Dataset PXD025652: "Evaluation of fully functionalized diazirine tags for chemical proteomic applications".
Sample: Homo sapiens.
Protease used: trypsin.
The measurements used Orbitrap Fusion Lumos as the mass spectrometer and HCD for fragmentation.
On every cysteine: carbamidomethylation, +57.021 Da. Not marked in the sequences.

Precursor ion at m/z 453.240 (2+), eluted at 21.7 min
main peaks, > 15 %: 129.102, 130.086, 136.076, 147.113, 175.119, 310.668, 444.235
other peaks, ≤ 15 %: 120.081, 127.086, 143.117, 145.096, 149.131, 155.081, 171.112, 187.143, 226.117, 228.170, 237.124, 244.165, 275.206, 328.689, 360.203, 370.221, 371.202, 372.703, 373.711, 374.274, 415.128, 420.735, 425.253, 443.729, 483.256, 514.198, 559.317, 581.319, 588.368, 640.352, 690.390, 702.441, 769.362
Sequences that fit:
1) EGMDVVKK 99%
Explained intensity: 44% | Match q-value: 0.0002 | Protein's organism: Homo sapiens | Stretches of unproven order: E1-M3, D4-V5
Annotated peaks:
m/z 147.11: y1 +K
m/z 275.21: y2 +K
m/z 374.27: y3 +V
m/z 588.37: y5 +DV
m/z 129.10: y1-18
m/z 130.09: y1-17
m/z 415.13: b4-18
m/z 514.20: b5-18
m/z 444.24: precursor-18^2+